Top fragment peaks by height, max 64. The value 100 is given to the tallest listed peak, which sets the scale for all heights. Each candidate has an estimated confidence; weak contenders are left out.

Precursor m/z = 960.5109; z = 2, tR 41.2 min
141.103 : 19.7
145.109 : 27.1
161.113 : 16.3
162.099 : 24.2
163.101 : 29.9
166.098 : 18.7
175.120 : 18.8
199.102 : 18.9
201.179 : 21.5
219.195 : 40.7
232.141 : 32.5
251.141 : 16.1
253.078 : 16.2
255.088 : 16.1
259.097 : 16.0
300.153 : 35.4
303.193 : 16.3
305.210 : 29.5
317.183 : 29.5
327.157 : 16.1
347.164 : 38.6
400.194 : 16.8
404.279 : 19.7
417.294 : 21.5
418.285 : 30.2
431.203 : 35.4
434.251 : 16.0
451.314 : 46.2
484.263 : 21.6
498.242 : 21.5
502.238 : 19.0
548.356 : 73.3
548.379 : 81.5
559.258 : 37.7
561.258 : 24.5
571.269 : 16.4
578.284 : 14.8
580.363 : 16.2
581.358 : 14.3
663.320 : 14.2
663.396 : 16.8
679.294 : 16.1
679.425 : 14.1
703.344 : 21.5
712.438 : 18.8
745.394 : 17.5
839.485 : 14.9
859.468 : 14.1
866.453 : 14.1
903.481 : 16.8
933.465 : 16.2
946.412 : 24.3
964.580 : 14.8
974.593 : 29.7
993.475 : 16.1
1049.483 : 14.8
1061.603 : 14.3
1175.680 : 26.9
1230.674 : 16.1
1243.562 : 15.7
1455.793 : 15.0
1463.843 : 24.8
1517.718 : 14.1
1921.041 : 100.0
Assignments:
451.314  y1
548.379  y2
663.396  y3
974.593  y6
1061.603  y7
1175.680  y8
745.394  y11(2+)
300.153  b3
431.203  b4
502.238  b5
559.258  b6
946.412  b9
ID: [+42.0106]-GSLMAGWNSPTLDPK[+304.2054]
Chance of being right: 0.99
Other candidates: none
Modified residues: acetylation on the N-terminus and an iTRAQ 8-plex tag on K15
Molecular formula: C78[13C]7H134N21[15N]O26S
Error: +16.0 ppm
Explained intensity: 25%
Bond coverage: 10 of 14
Order not shown by the fragments: G1-L3, P10-L12

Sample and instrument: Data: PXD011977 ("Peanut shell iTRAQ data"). The material is from Arachis hypogaea. Digestion: trypsin. Mass spectrometer used: TripleTOF 5600.